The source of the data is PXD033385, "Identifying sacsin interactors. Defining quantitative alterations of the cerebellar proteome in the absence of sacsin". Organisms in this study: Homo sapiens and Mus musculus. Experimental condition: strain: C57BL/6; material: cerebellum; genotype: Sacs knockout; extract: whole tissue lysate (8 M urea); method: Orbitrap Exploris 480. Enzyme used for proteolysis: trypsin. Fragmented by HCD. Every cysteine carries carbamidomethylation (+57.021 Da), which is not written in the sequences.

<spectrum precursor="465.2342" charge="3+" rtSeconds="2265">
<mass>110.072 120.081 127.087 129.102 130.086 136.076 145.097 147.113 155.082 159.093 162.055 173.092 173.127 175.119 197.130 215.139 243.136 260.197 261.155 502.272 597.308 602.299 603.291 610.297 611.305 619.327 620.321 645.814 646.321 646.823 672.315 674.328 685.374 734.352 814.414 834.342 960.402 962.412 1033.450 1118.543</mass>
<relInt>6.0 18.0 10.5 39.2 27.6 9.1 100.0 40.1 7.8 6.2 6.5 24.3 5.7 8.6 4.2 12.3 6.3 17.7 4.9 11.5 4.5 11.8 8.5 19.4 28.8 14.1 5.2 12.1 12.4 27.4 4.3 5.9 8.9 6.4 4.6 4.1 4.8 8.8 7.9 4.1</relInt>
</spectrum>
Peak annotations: y1 147.113; y2 260.197; y5 619.327; y6 734.352; y8++ 502.272; y9++ 611.305; y10++ 646.823; b2 173.092; y1-H2O 129.102; y1-NH3 130.086; y5-NH3 602.299; b2-H2O 155.082; a2 145.097; W[+31.9898]RLD internal 603.291; W immonium 159.093
Leading candidate: TAW[+31.9898]RLDCAQLK
Estimated probability: 90%
Also possible: none found
Formula: C59H96N18O19S | Monoisotopic mass: 1392.6820 Da | Bonds covered: 7 of 10 | Observed mass: 1392.681 Da | Order taken from the database: R4-L5, C7-Q9